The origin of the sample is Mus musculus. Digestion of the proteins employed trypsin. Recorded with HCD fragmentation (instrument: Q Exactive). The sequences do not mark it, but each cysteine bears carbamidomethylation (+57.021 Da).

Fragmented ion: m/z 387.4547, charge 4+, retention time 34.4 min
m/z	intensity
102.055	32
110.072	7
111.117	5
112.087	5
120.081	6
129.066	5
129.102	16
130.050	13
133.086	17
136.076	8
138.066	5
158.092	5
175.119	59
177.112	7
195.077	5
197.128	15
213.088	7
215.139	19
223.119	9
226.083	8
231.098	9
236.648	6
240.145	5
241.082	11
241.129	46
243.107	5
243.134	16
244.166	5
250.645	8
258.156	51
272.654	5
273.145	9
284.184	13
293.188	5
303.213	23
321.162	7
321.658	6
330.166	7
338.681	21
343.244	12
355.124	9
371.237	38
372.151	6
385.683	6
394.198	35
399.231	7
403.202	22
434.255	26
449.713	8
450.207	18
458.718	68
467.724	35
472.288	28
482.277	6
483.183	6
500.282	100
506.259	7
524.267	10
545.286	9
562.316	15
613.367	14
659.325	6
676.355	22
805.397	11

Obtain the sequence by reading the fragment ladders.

The precursor, m/z 387.4547 with charge state 4+, has neutral mass 1545.790 Da.

y-ion series, C-terminus onward, starting at 19.018 (water plus a proton):
y1 175.119: +156.101 = R
y2 303.213: +128.094 = K
y3 434.255: +131.042 = M
y4 562.316: +128.061 = Q
y5 676.355: +114.039 = N
y6 805.397: +129.042 = E
How far from the last y ion to MH+? 741.40 = a gap (residues unknown)

b series from the N-terminal end, starting value H+ (1.007):
b2 258.156: +257.149 = possibly E + K, or R + T
b3 371.237: +113.081 = L/I
b4 500.282: +129.045 = E
b5 613.367: +113.085 = L/I

Given the precursor mass, the b ion at 613.367 and the y ion at 805.397 break bonds that are 129.04 apart: E

Combined: [257.149]LELEENQMKR. These steps give only the mass of each gap. Read L as L or I.

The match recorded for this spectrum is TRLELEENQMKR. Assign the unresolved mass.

Gap 257.149 -> TR (257.149)
The peptide's calculated mass is 1545.793 Da.

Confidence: 0.99
Identified fragments:
- 175.119: y1 +R
- 303.213: y2 +K
- 434.255: y3 +M
- 562.316: y4 +Q
- 676.355: y5 +N
- 338.681: y5(2+)
- 805.397: y6 +E
- 403.202: y6(2+)
- 467.724: y7(2+) +E
- 524.267: y8(2+) +L
- 258.156: b2 +TR
- 371.237: b3 +L
- 500.282: b4 +E
- 250.645: b4(2+)
- 613.367: b5 +L
- 158.092: y1-17
- 545.286: y4-17
- 273.145: y4-17(2+)
- 659.325: y5-17
- 330.166: y5-17(2+)
- 394.198: y6-18(2+)
- 458.718: y7-18(2+)
- 240.145: b2-18
- 241.129: b2-17
- 482.277: b4-18
- 343.244: a3
- 472.288: a4
- 215.139: int(LE-28)
- 243.107: int(NQ)
- 243.134: int(LE)
- 372.151: int(ENQ)
- 102.055: imm E
- 112.087: imm R-17